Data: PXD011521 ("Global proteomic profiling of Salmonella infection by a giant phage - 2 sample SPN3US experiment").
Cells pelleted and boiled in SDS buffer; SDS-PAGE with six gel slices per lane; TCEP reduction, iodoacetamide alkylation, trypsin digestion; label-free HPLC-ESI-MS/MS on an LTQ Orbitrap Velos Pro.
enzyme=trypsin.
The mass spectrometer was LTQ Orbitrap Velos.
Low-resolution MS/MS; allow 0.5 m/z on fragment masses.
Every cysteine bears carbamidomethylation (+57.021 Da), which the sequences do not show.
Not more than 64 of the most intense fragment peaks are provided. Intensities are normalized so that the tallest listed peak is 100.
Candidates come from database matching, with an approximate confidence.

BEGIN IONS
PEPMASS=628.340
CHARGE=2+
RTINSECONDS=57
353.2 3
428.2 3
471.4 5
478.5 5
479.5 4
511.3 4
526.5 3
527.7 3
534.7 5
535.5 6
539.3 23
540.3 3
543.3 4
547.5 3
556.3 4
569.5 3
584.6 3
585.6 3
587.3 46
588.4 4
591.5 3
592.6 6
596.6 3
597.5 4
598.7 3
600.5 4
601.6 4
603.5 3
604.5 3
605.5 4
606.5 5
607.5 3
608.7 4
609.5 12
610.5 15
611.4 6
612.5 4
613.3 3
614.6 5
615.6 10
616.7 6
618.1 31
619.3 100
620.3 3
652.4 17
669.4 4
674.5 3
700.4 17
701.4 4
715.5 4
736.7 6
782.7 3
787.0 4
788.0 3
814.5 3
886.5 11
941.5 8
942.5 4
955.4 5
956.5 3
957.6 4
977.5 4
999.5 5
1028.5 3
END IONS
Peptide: QQIWLPVESR
Confidence: 0.90
Modified residues: none; Monoisotopic mass: 1254.6721 Da; Explained intensity: 49%; Bonds covered: 4 of 9; Measured neutral mass: 1254.665 Da; Order not shown by the fragments: P6-R10
Assigned peaks: b_3-NH3 = 353.2 | b_4-NH3 = 539.3 | b_4-NH3 iso1 = 540.3 | b_4 = 556.3 | y_5 = 587.3 | y_5 iso1 = 588.4 | prec-H2O²⁺ = 619.3 | b_5-NH3 = 652.4 | b_5 = 669.4 | y_6 = 700.4 | y_6 iso1 = 701.4 | y_7 = 886.5 | b_8-NH3 = 977.5 | y_8 = 999.5